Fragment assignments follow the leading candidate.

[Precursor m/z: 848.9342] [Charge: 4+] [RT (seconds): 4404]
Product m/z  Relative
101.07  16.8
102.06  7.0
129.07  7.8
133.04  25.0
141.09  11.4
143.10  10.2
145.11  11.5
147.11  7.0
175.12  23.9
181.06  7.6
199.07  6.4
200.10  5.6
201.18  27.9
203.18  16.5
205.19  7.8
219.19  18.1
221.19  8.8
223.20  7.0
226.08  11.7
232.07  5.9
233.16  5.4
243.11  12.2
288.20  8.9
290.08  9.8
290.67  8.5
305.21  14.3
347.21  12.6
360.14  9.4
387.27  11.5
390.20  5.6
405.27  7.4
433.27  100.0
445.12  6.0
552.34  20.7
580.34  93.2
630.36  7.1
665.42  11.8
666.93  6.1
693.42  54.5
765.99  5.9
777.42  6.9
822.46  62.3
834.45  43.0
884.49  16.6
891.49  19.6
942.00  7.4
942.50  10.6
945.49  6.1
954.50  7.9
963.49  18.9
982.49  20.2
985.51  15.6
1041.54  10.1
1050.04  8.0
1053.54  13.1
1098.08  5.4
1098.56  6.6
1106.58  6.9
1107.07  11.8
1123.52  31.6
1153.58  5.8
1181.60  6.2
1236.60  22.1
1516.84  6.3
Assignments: [(175.12, "y(1)+"), (288.20, "y(2)+"), (387.27, "y(3)+"), (630.36, "y(5)+"), (777.42, "y(6)+"), (834.45, "y(7)+"), (963.49, "y(8)+"), (1123.52, "y(9)+"), (1236.60, "y(10)+"), (884.49, "y(12)++"), (942.00, "y(13)++"), (985.51, "y(14)++"), (1106.58, "y(16)++"), (433.27, "b(1)+"), (580.34, "b(2)+"), (693.42, "b(3)+"), (822.46, "b(4)+"), (982.49, "b(5)+"), (1053.54, "b(6)+"), (1181.60, "b(7)+"), (945.49, "y(8)-H2O+"), (1098.08, "y(16)-NH3++"), (405.27, "a(1)+"), (552.34, "a(2)+"), (665.42, "a(3)+"), (954.50, "a(5)+"), (1153.58, "a(7)+"), (200.10, "int. AQ"), (232.07, "int. C(cam)A"), (243.11, "int. QN"), (290.08, "int. EC(cam)"), (360.14, "int. C(cam)AQ"), (390.20, "int. FLE"), (101.07, "imm Q"), (102.06, "imm E"), (133.04, "imm C(cam)"), (305.21, "cleaved tag"), (942.50, "y(13)++ isotope"), (1107.07, "y(16)++ isotope")]
Peptide call: (itraq8)-QFLEC(cam)AQNQSDVK(itraq8)LC(cam)EGFNEVLR
How sure: firm, 99%
Modifications: an iTRAQ 8-plex tag on the N-terminus, carbamidomethylation on C5, an iTRAQ 8-plex tag on K13 and carbamidomethylation on C15
Precursor mass error: -1.1 ppm
Matched intensity: 75%
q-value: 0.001
Observed mass: 3391.708 Da
Residues the ladder does not order: N8-Q9, V12-K13, N19-E20

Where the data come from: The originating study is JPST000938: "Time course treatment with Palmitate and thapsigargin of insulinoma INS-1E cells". The analysed material came from Rattus rattus. Recorded for this sample: material: INS-1E insulinoma cells; strain: INS-1E. Proteolysis: trypsin. Spectra from LTQ Orbitrap Velos, fragmentation method HCD.